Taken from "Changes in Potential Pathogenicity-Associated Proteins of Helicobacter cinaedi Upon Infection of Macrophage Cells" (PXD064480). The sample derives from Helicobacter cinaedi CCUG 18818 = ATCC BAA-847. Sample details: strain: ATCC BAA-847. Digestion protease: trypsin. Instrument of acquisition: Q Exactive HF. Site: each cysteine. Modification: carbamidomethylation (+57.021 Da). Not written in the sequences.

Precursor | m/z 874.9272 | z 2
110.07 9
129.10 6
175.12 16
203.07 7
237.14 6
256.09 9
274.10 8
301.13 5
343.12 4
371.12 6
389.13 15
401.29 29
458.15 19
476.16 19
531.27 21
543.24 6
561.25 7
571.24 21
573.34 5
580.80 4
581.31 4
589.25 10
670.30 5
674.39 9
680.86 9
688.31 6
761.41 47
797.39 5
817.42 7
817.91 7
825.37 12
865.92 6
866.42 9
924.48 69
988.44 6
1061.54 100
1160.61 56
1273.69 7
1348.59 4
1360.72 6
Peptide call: N(deam)SADSIVHYSTGDLLR - 99%
Modifications: deamidation on N1 | Chemical formula: C74H117N21O28 | Matched intensity: 95% | Cleavages seen: 13 of 15 | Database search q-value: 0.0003 | Source protein: Adenylate kinase (adk, A0AAI8MM36) | Organism: Helicobacter cinaedi | Order not fixed by the main ion series: G12-D13
Assigned peaks: 1061.54 -> y9, 924.48 -> y8, 1160.61 -> y10, 761.41 -> y7, 401.29 -> y3, 531.27 -> y9^2, 571.24 -> b6-H2O, 458.15 -> b5-H2O, 476.16 -> b5, 175.12 -> y1, 389.13 -> b4, 825.37 -> b8, 589.25 -> b6, 110.07 -> H immonium, 680.86 -> y12^2, 866.42 -> precursor-NH3^2, 674.39 -> y6, 256.09 -> b3-H2O, 274.10 -> b3, 817.42 -> y15^2, 1273.69 -> y11, 203.07 -> b2, 561.25 -> a6, 688.31 -> b7, 237.14 -> VH internal, 865.92 -> precursor-H2O^2, 371.12 -> b4-H2O, 988.44 -> b9, 1360.72 -> y12, 573.34 -> y5, 301.13 -> HY internal, 670.30 -> b7-H2O, 581.31 -> y10^2 M+1, 580.80 -> y10^2